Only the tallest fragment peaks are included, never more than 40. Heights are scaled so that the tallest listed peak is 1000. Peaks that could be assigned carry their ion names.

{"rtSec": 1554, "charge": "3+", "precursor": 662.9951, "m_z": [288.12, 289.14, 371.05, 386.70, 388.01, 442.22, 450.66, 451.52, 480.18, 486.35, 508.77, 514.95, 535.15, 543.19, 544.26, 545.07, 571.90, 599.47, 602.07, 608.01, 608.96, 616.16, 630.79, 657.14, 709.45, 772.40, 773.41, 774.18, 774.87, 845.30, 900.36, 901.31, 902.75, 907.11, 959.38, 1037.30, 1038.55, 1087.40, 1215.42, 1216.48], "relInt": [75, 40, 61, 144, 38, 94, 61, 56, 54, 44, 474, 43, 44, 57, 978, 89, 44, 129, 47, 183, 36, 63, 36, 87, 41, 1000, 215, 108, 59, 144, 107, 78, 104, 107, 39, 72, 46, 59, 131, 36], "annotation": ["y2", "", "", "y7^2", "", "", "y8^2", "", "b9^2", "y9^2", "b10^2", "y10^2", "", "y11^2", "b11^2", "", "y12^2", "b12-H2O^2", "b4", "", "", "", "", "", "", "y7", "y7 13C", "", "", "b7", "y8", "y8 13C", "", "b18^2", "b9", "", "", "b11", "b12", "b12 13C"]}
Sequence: (tmt)-DAGETAAGGGAQPSGQDLR
Reliability: 0.99
Modified residues: a TMT 6/10/11-plex tag on the N-terminus
Formula: C77[13C]4H132N25[15N]O32
Calculated mass: 1985.9606 Da
Backbone bonds with an ion: 9 of 18
Protein: Tubby protein (Tub, P50586)
Taxon: Mus musculus
Measured neutral mass: 1985.963 Da
Stretches of unproven order: D1-E4, T5-A7, P13-D17

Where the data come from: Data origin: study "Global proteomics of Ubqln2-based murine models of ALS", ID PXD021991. Organisms in this study: Homo sapiens and Mus musculus. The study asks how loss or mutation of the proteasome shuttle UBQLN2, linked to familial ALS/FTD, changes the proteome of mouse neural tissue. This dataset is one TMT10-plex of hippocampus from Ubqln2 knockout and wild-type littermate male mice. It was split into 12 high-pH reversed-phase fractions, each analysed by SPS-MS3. Sample details: material: hippocampus; tmt channels: Ubqln2 knockout and wild type littermates mixed; method: TMT10-plex SPS-MS3, Orbitrap Fusion; fraction: 4. For digestion, trypsin was used. The fragments were produced by CID. The fragment scans are low resolution (about ±0.5 m/z).